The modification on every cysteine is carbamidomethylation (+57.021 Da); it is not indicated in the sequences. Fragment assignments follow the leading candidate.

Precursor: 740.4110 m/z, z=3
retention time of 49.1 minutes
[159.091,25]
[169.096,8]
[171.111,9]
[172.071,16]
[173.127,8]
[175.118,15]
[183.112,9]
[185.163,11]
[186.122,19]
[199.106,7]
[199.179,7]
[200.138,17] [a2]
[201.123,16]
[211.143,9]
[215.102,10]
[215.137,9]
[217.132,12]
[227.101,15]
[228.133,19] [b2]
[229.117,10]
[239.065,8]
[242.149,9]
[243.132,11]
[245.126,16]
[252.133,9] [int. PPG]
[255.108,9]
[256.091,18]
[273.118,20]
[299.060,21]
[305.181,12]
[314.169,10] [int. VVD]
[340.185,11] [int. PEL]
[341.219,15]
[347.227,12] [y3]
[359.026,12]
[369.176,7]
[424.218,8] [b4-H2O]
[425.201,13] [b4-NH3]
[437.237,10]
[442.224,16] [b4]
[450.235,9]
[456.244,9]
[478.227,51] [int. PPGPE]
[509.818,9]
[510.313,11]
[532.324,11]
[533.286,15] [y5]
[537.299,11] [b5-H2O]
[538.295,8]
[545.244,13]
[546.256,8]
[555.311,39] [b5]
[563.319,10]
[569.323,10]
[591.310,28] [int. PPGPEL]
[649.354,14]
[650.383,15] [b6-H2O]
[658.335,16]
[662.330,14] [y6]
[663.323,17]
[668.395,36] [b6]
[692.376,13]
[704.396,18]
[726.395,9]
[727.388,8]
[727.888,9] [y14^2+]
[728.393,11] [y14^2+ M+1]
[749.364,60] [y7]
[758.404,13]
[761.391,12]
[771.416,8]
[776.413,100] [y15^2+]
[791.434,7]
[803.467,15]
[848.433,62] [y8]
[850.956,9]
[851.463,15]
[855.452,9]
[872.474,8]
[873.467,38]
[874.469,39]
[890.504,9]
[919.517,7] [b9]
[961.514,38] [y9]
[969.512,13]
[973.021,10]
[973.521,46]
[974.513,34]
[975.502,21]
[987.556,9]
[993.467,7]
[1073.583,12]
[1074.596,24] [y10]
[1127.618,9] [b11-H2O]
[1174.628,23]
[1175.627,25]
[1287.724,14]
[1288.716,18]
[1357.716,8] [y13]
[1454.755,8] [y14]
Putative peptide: QVVDIIPPGPELLVSEGESIK [very high, 99%]
Molecular formula: C100H167N23O33
Mass error: +0.7 ppm
Intensity explained: 40%
Bonds covered: 14 of 20
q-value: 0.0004
From protein: Cytochrome f (petA, Q3C1I8)
Observed mass: 2218.211 Da

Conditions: Taxon: Nicotiana benthamiana. The sample: material: leaf; treatment: biotin labelling; time: 30 min; extract: streptavidin enrichment of biotinylated proteins. Digestion was done with trypsin. Setup: Q Exactive, HCD.